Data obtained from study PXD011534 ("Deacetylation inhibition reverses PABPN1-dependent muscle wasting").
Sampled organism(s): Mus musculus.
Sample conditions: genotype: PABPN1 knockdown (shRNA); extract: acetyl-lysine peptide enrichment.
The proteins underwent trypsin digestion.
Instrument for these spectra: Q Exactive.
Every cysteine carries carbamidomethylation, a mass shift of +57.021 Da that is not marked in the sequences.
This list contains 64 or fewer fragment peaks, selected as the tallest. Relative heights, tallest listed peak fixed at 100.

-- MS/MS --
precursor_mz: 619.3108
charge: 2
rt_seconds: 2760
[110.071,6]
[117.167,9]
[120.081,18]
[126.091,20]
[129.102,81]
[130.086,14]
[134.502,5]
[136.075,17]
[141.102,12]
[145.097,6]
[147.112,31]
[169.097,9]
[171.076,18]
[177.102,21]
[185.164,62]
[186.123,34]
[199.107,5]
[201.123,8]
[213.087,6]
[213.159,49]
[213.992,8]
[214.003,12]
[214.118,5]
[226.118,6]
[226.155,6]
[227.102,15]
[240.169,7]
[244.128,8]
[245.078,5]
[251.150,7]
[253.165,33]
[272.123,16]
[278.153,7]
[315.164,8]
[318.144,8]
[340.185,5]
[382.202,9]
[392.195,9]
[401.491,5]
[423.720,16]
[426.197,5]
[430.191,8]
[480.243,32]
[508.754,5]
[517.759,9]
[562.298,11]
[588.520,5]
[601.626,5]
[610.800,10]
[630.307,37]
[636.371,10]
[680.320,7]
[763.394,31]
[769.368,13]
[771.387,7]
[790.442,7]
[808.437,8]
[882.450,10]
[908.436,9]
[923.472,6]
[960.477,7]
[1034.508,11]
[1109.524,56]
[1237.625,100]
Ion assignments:
y1 +K 147.11
y2 +M 278.15
y3 +N 392.20
y4 +K(ac) 562.30
y6 +FV 808.44
y7 +D 923.47
y9 +GE 1109.52
b2 +KG 186.12
b3 +E 315.16
b4 +D 430.19
b7(2+) +FVK(ac) 423.72
b8 +N 960.48
y1-H2O 129.10
y1-NH3 130.09
b2-NH3 169.10
parent-NH3(2+) 610.80
parent 1237.63
imm F 120.08
imm K(ac)-NH3 126.09
Candidate sequences:
1. KGEDFVK(ac)NMK, probability 0.90
PTMs: acetylation on K7 | Formula: C54H88N14O17S | Error: -8.2 ppm | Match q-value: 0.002